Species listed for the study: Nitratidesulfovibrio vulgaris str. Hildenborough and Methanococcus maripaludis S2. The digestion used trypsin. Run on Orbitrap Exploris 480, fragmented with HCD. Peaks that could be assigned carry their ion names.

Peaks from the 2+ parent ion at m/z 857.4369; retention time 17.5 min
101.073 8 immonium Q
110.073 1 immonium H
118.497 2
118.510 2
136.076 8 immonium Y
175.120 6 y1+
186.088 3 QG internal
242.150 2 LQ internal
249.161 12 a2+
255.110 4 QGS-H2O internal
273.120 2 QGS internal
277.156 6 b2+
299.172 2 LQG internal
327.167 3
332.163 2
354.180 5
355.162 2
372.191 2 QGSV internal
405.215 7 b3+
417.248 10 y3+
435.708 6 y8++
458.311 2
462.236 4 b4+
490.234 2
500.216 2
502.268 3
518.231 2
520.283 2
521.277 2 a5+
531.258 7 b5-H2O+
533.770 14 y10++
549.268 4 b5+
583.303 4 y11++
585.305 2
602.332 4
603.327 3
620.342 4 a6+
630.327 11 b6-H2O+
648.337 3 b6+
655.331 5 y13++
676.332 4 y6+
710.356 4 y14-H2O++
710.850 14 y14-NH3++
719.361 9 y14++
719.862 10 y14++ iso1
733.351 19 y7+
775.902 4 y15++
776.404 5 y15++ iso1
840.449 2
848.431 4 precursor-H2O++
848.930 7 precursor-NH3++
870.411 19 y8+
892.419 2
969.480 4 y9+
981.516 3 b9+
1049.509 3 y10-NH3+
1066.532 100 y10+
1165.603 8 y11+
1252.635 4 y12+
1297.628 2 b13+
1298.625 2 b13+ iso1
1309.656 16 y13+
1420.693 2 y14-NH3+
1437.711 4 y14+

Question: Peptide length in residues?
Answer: Its length is 16 residues.

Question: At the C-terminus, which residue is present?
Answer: Arginine (R)

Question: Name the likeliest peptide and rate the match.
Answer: YLQGSVPVHGGSDLER
Reliability: very high

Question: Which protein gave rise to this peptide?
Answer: Vitamin B12-dependent ribonucleotide reductase (DVU_3379, Q725P5, Nitratidesulfovibrio vulgaris), residues 734 to 749.

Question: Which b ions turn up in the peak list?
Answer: b2, b3, b4, b5, b6, b9 and b13.

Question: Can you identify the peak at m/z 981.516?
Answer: m/z 981.516 is b9+: the first 9 residues (YLQGSVPVH), charge 1+.

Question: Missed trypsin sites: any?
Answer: None present.